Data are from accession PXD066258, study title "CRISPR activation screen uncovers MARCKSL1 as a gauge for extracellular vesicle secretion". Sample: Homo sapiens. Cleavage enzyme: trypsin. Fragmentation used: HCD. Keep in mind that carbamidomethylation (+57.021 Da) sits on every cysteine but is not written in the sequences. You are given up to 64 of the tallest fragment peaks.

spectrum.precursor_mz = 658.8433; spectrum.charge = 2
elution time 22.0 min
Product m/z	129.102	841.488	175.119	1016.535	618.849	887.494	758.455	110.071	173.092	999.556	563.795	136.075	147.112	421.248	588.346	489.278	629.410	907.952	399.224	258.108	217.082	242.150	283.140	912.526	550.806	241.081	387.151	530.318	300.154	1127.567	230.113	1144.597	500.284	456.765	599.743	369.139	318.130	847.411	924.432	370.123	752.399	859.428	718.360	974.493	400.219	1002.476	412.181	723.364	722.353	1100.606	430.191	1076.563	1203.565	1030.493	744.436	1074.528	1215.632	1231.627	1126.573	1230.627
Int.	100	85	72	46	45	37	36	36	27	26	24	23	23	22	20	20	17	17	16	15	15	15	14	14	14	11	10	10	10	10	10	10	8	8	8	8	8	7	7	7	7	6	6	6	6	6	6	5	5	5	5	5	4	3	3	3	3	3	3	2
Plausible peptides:
- ATQEEVAVNVTR (confidence 0.99)
Mods: none | Monoisotopic mass: 1315.6732 Da | Matched intensity: 38% | Cleavages seen: 7 of 11 | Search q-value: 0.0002 | Protein: Dedicator of cytokinesis protein 9 (DOCK9, Q9BZ29) | Neutral mass: 1315.672 Da | Order not shown by the fragments: A1-T2, V6-A7, N9-T11
Peak assignments:
  173.092 b2+
  175.119 y1+
  283.140 b3-H2O+
  300.154 int. EVA
  369.139 int. QEE-H2O
  387.151 int. QEE
  399.224 int. EVAV
  412.181 b4-H2O+
  430.191 b4+
  489.278 y4+
  563.795 y10-H2O++
  588.346 y5+
  758.455 y7+
  887.494 y8+
  924.432 b9-H2O+
  1016.535 y9+
  1127.567 y10-NH3+
  1144.597 y10+